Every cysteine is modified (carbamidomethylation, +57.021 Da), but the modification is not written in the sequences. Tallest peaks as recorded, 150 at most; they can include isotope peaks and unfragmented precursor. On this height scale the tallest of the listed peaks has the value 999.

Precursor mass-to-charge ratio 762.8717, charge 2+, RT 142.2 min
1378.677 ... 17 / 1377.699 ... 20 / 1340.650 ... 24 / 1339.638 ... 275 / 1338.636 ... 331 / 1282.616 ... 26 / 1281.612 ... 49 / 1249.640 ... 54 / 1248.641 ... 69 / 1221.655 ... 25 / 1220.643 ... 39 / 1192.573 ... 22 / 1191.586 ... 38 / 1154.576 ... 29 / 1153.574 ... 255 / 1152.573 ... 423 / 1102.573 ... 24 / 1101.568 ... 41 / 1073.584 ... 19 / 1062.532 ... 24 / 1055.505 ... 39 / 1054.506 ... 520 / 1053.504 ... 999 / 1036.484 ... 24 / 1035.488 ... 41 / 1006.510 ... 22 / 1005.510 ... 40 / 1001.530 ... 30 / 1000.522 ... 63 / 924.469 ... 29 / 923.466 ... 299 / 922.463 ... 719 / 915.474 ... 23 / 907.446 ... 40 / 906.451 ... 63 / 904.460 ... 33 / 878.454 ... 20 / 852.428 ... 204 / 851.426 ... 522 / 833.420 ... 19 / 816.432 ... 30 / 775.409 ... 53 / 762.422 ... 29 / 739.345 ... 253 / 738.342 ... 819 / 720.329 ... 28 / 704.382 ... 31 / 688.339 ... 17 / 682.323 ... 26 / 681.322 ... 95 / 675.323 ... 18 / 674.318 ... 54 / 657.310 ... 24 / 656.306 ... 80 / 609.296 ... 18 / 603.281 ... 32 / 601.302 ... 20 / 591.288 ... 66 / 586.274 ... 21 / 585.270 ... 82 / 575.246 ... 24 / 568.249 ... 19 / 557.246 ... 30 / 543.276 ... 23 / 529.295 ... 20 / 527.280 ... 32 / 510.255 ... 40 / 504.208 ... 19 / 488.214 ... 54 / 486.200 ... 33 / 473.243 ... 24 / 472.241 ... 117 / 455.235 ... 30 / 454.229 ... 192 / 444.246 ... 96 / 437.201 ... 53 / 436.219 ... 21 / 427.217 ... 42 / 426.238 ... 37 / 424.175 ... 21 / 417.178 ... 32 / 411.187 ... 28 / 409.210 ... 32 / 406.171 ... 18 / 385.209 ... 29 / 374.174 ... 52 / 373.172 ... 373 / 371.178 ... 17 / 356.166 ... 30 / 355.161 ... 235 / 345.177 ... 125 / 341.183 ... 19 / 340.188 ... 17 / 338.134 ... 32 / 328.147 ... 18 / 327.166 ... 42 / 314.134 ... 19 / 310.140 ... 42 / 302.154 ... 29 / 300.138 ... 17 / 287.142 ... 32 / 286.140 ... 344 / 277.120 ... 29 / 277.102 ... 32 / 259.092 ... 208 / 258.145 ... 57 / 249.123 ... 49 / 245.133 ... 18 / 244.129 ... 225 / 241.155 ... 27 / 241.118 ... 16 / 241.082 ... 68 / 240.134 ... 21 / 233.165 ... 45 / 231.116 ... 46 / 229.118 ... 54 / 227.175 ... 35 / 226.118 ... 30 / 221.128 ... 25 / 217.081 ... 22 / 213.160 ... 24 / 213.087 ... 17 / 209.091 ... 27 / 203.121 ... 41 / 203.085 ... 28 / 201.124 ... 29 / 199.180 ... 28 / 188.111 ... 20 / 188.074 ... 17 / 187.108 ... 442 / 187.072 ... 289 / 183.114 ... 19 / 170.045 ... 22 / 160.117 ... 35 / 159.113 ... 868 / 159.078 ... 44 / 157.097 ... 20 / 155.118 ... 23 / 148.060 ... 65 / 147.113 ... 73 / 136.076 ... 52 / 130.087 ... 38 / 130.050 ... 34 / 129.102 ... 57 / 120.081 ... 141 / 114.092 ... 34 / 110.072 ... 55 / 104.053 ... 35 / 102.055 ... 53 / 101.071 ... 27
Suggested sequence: SVGEVMAIGRTFEE (99%)
Modified residues: none | Calculated mass: 1523.7290 Da | Error: -0.1 ppm | Matched intensity: 85% | Backbone bonds with an ion: 12 of 13 | Source protein: Carbamoyl-phosphate synthase [ammonia], mitochondrial (CPS1, P31327) | Taxon: Homo sapiens | Neutral mass: 1523.729 Da | Order not shown by the fragments: S1-V2
Fragment ions: 102.055 E immonium, 104.053 M immonium, 120.081 F immonium, 129.102 int(VG-CO), 130.050 y1-H2O, 148.060 y1, 157.097 int(VG), 159.078 int(GE-CO), 159.113 a2, 160.117 a2 iso1, 187.072 int(GE), 187.108 b2, 188.074 int(GE) iso1, 188.111 b2 iso1, 201.124 int(EV-CO), 203.085 int(MA), 203.121 int(VM-CO), 221.128 int(TF-CO), 226.118 b3-H2O, 229.118 int(EV), 231.116 int(VM), 244.129 b3, 245.133 b3 iso1, 249.123 int(TF), 259.092 y2-H2O, 277.102 y2, 277.120 int(FE), 286.140 int(VGE), 287.142 int(VGE) iso1, 302.154 int(VMA), 345.177 a4, 355.161 b4-H2O, 356.166 b4-H2O iso1, 373.172 b4, 374.174 b4 iso1, 385.209 int(VGEV), 417.178 int(GEVM), 424.175 y3, 444.246 a5, 454.229 b5-H2O, 455.235 b5-H2O iso1, 472.241 b5, 473.243 b5 iso1, 585.270 b6-H2O, 586.274 b6-H2O iso1, 603.281 b6, 656.306 b7-H2O, 657.310 b7-H2O iso1, 674.318 b7, 675.323 b7 iso1, 681.322 y5, 682.323 y5 iso1, 720.329 y6-H2O, 738.342 y6, 739.345 y6 iso1, 833.420 y7-H2O, 851.426 y7, 852.428 y7 iso1, 904.460 y8-H2O, 922.463 y8, 923.466 y8 iso1, 924.469 y8 iso2, 1000.522 b10, 1001.530 b10 iso1, 1035.488 y9-H2O, 1036.484 y9-H2O iso1, 1053.504 y9, 1054.506 y9 iso1, 1055.505 y9 iso2, 1073.584 a11, 1101.568 b11, 1102.573 b11 iso1, 1152.573 y10, 1153.574 y10 iso1, 1154.576 y10 iso2, 1220.643 a12, 1221.655 a12 iso1, 1248.641 b12, 1249.640 b12 iso1, 1281.612 y11, 1282.616 y11 iso1, 1338.636 y12, 1339.638 y12 iso1, 1340.650 y12 iso2

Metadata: Biological source: Homo sapiens. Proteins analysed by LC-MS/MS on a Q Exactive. Sample conditions: method: Q Exactive, LC-MS/MS. Acquired with HCD fragmentation.